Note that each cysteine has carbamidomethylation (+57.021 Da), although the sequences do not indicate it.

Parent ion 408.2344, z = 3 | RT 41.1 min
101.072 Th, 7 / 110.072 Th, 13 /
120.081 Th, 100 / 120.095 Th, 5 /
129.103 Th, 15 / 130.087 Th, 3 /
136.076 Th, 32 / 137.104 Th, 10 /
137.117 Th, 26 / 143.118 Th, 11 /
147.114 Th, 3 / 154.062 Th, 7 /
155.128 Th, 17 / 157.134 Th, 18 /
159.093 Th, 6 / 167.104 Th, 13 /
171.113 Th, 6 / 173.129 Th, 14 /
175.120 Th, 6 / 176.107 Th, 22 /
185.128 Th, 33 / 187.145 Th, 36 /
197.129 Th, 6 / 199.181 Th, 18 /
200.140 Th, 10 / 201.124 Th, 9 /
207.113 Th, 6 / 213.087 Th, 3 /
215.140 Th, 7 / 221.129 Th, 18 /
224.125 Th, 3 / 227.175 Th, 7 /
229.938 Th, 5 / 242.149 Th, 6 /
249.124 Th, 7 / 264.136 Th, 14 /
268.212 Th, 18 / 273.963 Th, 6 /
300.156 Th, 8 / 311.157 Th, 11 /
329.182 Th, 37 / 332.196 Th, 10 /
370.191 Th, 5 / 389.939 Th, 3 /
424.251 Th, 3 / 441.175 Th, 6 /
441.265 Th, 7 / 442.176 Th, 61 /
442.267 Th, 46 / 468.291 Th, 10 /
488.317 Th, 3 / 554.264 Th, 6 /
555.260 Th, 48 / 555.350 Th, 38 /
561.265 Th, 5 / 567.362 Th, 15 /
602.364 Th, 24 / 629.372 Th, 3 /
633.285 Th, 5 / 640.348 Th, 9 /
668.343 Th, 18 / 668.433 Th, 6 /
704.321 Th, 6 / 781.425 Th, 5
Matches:
* R[Label:13C(6)15N(4)]CDIIIISGR[Label:13C(6)15N(4)] (confidence 99%)
Mods: a heavy SILAC label on R1 and a heavy SILAC label on R10; Molecular formula: C38[13C]12H91N9[15N]8O15S; Calculated mass: 1221.6767 Da; Bonds covered: 7 of 9; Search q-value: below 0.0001; Measured neutral mass: 1221.681 Da; Residues whose order the peaks leave open: R1-D3
Peaks accounted for:
m/z 185.128: y(1)+
m/z 242.149: y(2)+
m/z 329.182: y(3)+
m/z 442.267: y(4)+
m/z 555.350: y(5)+
m/z 668.433: y(6)+
m/z 442.176: b(3)+
m/z 555.260: b(4)+
m/z 668.343: b(5)+
m/z 781.425: b(6)+
m/z 424.251: y(4)-H2O+
m/z 640.348: a(5)+

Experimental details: Sample conditions: organism: Homo sapiens; hepatitis C virus; strain: Huh7.5; material: cell lysate streptavidin pull-down; extract: biotinylated proteins, streptavidin enrichment, in-gel trypsin digest. Proteins were proteolysed with trypsin. How were the spectra acquired? On Q Exactive, using HCD.